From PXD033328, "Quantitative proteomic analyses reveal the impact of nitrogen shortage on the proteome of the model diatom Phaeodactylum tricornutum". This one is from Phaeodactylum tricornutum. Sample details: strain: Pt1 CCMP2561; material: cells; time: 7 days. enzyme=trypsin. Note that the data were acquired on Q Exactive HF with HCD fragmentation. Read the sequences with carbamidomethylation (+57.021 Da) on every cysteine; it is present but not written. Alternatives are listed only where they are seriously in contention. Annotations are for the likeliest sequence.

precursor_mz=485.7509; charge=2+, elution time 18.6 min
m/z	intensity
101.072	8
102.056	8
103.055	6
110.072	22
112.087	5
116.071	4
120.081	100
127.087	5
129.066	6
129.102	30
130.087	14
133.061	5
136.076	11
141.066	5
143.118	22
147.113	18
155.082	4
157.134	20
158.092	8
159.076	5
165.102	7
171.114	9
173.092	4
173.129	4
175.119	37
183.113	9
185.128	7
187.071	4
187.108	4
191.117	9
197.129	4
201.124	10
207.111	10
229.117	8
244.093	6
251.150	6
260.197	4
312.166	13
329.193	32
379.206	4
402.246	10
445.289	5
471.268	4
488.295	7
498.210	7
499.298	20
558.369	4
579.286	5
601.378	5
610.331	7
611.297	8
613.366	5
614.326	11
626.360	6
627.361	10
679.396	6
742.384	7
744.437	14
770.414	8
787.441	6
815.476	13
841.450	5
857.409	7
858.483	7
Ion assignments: 101.07 [imm(Q)]; 112.09 [imm(R-NH3)]; 158.09 [y1-NH3]; 175.12 [y1]; 201.12 [a2]; 229.12 [b2]; 312.17 [y3-NH3]; 329.19 [y3]; 499.30 [y5]; 610.33 [y6-NH3]; 627.36 [y6]; 742.38 [y7]; 857.41 [y8]
Call: LDDQGIPGR 99%
Modified residues: none
Precursor mass error: -0.7 ppm
Bonds covered: 6 of 8
Measured neutral mass: 969.487 Da
Order not fixed by the main ion series: G5-I6, P7-G8